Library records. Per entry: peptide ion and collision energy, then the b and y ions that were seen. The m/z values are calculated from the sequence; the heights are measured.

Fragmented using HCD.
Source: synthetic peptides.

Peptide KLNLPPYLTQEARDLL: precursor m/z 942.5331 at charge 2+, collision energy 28
242.186[6%] <b(2)>;
356.229[15%] <b(3)>;
469.313[93%] <b(4)>;
516.314[2%] <y(4)>;
566.366[16%] <b(5)>;
587.351[13%] <y(5)>;
659.854[2%] <y(11)²⁺>;
708.380[100%] <y(12)²⁺>;
716.394[3%] <y(6)>;
762.930[5%] <b(13)²⁺>;
764.922[3%] <y(13)²⁺>;
820.444[16%] <b(14)²⁺>;
821.944[2%] <y(14)²⁺>;
826.482[4%] <b(7)>;
844.452[4%] <y(7)>;
876.986[17%] <b(15)²⁺>;
878.486[3%] <y(15)²⁺>;
939.566[7%] <b(8)>;
945.500[13%] <y(8)>;
1058.584[6%] <y(9)>;
1297.715[3%] <b(11)>;
1318.700[23%] <y(11)>;
1415.753[100%] <y(12)>;
1528.837[4%] <y(13)>

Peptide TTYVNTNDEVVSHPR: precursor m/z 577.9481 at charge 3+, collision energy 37
203.103[28%] <b(2)>;
205.119[1%] <y(3)²⁺>;
248.635[4%] <y(4)²⁺>;
272.172[63%] <y(2)>;
298.169[2%] <y(5)²⁺>;
366.166[9%] <b(3)>;
409.231[25%] <y(3)>;
465.234[3%] <b(4)>;
496.263[79%] <y(4)>;
526.760[1%] <y(9)²⁺>;
577.283[7%] <y(10)²⁺>;
595.331[100%] <y(5)>;
634.305[8%] <y(11)²⁺>;
683.839[1%] <y(12)²⁺>;
694.399[53%] <y(6)>;
823.442[33%] <y(7)>;
938.469[30%] <y(8)>;
1052.512[31%] <y(9)>;
1153.560[20%] <y(10)>;
1267.603[19%] <y(11)>

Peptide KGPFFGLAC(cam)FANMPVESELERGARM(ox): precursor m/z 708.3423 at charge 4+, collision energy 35
166.053[47%] <y(1)>;
186.124[2%] <b(2)>;
374.213[2%] <b(7)²⁺>;
409.732[4%] <b(8)²⁺>;
424.724[2%] <y(7)²⁺>;
463.898[15%] <y(12)³⁺>;
489.245[1%] <y(8)²⁺>;
489.747[3%] <b(9)²⁺>;
532.761[8%] <y(9)²⁺>;
563.281[3%] <b(10)²⁺>;
577.313[4%] <b(5)>;
597.283[11%] <y(10)²⁺>;
606.314[2%] <y(5)>;
634.335[9%] <b(6)>;
646.817[11%] <y(11)²⁺>;
655.821[2%] <b(12)²⁺>;
695.343[100%] <y(12)²⁺>;
721.341[7%] <b(13)²⁺>;
735.357[2%] <y(6)>;
747.419[14%] <b(7)>;
760.863[12%] <y(13)²⁺>;
813.393[3%] <b(22)³⁺>;
817.885[25%] <y(14)²⁺>;
853.403[14%] <y(15)²⁺>;
926.938[4%] <y(16)²⁺>;
927.439[5%] <b(17)²⁺>;
978.487[17%] <b(9)>;
1125.555[4%] <b(10)>;
1196.592[2%] <b(11)>;
1310.635[2%] <b(12)>

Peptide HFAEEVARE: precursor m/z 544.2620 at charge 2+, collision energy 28
148.060[5%] <y(1)>;
285.135[100%] <b(2)>;
304.162[2%] <y(2)>;
356.172[8%] <b(3)>;
375.199[4%] <y(3)>;
470.735[11%] <b(8)²⁺>;
474.267[7%] <y(4)>;
475.733[4%] <y(8)²⁺>;
485.214[5%] <b(4)>;
603.310[10%] <y(5)>;
614.257[4%] <b(5)>;
713.325[2%] <b(6)>;
732.352[15%] <y(6)>;
803.389[91%] <y(7)>;
950.458[49%] <y(8)>

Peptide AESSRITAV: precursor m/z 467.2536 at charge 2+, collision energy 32
118.086[18%] <y(1)>;
189.123[11%] <y(2)>;
201.087[24%] <b(2)>;
288.119[1%] <b(3)>;
531.252[8%] <b(5)>;
559.356[2%] <y(5)>;
644.336[3%] <b(6)>;
646.388[10%] <y(6)>;
733.420[100%] <y(7)>;
745.384[12%] <b(7)>;
816.421[12%] <b(8)>;
862.463[7%] <y(8)>

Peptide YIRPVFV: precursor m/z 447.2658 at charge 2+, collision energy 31
118.086[43%] <y(1)>;
265.155[24%] <y(2)>;
265.658[2%] <b(4)²⁺>;
277.155[4%] <b(2)>;
315.192[2%] <b(5)²⁺>;
388.726[2%] <b(6)²⁺>;
433.256[26%] <b(3)>;
461.276[3%] <y(4)>;
530.309[5%] <b(4)>;
617.377[35%] <y(5)>;
629.377[100%] <b(5)>;
730.461[16%] <y(6)>;
776.445[47%] <b(6)>

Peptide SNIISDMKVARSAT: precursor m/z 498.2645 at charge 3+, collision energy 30
120.066[18%] <y(1)>;
202.082[64%] <b(2)>;
315.166[11%] <b(3)>;
366.722[8%] <y(7)²⁺>;
432.242[32%] <y(8)²⁺>;
434.236[5%] <y(4)>;
489.755[9%] <y(9)²⁺>;
505.273[22%] <y(5)>;
530.279[5%] <b(10)²⁺>;
533.271[100%] <y(10)²⁺>;
589.814[86%] <y(11)²⁺>;
604.341[36%] <y(6)>;
608.329[3%] <b(11)²⁺>;
646.356[46%] <y(12)²⁺>;
703.377[4%] <y(13)²⁺>;
732.436[13%] <y(7)>;
761.350[1%] <b(7)>;
863.477[6%] <y(8)>;
978.504[3%] <y(9)>;
1065.536[10%] <y(10)>

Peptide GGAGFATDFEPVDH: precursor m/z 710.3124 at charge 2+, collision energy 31
115.050[2%] <b(2)>;
156.077[59%] <y(1)>;
186.087[8%] <b(3)>;
243.109[23%] <b(4)>;
271.104[30%] <y(2)>;
370.172[3%] <y(3)>;
390.177[16%] <b(5)>;
461.214[8%] <b(6)>;
467.225[100%] <y(4)>;
562.262[3%] <b(7)>;
596.267[12%] <y(5)>;
743.336[23%] <y(6)>;
858.363[24%] <y(7)>;
959.411[54%] <y(8)>;
1030.448[50%] <y(9)>;
1177.516[7%] <y(10)>;
1234.537[4%] <y(11)>

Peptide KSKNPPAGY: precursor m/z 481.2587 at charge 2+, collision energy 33
182.081[49%] <y(1)>;
216.134[8%] <b(2)>;
239.103[37%] <y(2)>;
326.692[7%] <b(6)²⁺>;
344.229[7%] <b(3)>;
362.211[9%] <b(7)²⁺>;
407.193[19%] <y(4)>;
458.272[9%] <b(4)>;
504.245[100%] <y(5)>;
555.325[7%] <b(5)>;
618.288[7%] <y(6)>;
723.415[13%] <b(7)>;
746.383[9%] <y(7)>;
780.436[20%] <b(8)>;
833.415[32%] <y(8)>